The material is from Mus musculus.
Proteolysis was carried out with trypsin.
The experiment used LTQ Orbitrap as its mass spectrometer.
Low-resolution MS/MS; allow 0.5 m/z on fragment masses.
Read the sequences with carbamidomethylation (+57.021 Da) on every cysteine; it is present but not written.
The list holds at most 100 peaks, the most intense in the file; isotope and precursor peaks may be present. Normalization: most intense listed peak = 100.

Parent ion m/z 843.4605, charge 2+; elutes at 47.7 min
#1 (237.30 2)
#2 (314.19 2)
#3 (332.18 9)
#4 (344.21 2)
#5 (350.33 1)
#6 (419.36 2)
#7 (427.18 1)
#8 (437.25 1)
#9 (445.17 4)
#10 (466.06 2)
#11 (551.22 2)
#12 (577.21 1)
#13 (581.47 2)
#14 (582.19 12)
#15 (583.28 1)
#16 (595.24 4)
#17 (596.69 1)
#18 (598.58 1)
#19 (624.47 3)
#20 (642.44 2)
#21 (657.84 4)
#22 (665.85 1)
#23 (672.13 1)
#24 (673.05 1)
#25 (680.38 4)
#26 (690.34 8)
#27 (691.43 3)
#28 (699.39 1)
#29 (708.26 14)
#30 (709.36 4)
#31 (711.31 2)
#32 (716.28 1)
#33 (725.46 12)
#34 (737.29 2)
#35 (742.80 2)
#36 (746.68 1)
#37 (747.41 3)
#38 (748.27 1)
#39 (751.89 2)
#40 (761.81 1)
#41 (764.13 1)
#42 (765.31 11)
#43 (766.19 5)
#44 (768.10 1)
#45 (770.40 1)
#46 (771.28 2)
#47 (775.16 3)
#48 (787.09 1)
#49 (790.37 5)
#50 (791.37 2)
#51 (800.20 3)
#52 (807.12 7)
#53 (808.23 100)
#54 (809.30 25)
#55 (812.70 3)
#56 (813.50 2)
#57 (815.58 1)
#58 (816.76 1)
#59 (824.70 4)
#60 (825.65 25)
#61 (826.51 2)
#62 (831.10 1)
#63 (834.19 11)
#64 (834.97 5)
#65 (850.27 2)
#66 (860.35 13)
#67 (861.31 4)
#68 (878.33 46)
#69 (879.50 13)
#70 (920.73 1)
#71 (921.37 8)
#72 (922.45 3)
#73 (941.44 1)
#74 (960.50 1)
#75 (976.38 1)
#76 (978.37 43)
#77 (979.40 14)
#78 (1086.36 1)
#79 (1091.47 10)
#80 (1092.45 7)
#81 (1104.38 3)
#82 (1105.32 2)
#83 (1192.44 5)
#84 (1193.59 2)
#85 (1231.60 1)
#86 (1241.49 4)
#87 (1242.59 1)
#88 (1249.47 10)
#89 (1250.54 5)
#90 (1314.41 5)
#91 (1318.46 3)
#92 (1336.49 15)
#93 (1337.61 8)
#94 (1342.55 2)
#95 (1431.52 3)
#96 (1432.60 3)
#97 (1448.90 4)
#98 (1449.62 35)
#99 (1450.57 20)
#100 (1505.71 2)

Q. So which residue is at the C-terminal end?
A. That is arginine (R).

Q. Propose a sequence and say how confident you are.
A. HVLSGTLGIPEHTYR[Label:13C(6)] (confident, 99%)

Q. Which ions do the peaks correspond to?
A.
b3-18	332.18
y2	344.21
y3	445.17
y4	582.19
y4 13C	583.28
b6	595.24
b7-18	690.34
b7-18 13C	691.43
b7	708.26
b7 13C	709.36
y5	711.31
y13^2	725.46
a8	737.29
b8-18	747.41
b8-18 13C	748.27
b8	765.31
b8 13C	766.19
y6	808.23
y6 13C	809.30
prec-18^2	834.19
b9-18	860.35
b9-18 13C	861.31
b9	878.33
b9 13C	879.50
y7	921.37
y7 13C	922.45
y8	978.37
y8 13C	979.40
y9	1091.47
y9 13C	1092.45
b11	1104.38
b11 13C	1105.32
y10	1192.44
y10 13C	1193.59
b12	1241.49
b12 13C	1242.59
y11	1249.47
y11 13C	1250.54
y12-18	1318.46
y12	1336.49
y12 13C	1337.61
y13-17	1432.60
y13	1449.62
y13 13C	1450.57
b14	1505.71

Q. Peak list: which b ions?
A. b6, b7, b8, b9, b11, b12 and b14.